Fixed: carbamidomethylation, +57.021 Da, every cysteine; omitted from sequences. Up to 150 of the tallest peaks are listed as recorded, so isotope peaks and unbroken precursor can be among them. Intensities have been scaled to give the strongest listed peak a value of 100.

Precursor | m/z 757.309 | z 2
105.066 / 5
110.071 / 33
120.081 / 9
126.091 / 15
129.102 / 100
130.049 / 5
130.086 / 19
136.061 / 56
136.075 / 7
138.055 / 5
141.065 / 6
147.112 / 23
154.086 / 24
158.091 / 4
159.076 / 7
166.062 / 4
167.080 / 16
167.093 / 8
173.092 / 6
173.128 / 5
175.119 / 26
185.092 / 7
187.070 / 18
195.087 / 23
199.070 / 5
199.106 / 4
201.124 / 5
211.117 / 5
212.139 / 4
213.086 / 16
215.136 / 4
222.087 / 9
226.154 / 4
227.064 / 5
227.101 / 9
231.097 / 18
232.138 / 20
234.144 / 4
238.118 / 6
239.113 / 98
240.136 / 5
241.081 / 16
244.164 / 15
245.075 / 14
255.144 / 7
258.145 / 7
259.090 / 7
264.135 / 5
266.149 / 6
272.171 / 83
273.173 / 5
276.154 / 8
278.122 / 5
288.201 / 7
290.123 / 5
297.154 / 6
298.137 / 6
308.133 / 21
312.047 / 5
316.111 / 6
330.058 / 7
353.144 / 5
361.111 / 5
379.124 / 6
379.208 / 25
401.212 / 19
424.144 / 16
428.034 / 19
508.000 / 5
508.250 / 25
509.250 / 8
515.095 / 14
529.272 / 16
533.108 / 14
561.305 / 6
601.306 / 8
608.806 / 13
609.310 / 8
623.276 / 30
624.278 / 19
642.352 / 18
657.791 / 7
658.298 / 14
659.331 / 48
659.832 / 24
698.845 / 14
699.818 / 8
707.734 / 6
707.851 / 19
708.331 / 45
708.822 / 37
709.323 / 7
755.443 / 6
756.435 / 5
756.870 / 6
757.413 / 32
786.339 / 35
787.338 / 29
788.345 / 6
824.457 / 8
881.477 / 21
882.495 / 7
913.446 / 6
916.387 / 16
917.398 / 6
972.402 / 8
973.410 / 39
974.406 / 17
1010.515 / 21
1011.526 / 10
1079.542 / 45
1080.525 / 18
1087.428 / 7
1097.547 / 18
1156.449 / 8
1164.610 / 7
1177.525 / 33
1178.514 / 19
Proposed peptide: THS[Phospho]EGS[Phospho]LLQEPR
Match confidence: 0.99
Mods: phosphorylation on S3 and phosphorylation on S6 | Theoretical neutral mass: 1512.6011 Da | Bond coverage: 7 of 11 | Precursor neutral mass: 1512.603 Da
Ion assignments:
* 110.071 = imm H
* 158.091 = y1-17
* 175.119 = y1
* 211.117 = a2
* 239.113 = b2
* 255.144 = y2-17
* 272.171 = y2
* 273.173 = y2 isotope
* 308.133 = b3-98
* 401.212 = y3
* 529.272 = y4
* 642.352 = y5
* 657.791 = y11-98^2+
* 755.443 = y6
* 824.457 = y7-98
* 881.477 = y8-98
* 1010.515 = y9-98
* 1011.526 = y9-98 isotope
* 1177.525 = y10-98

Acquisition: The study covers Macaca mulatta and Rattus norvegicus. Sample details: material: dorsolateral prefrontal cortex; time: 28.6 years of age; age group: aged; extract: heat-stable fraction, TiO2 phosphopeptide enrichment. The digestion used trypsin. Acquisition was done on Q Exactive.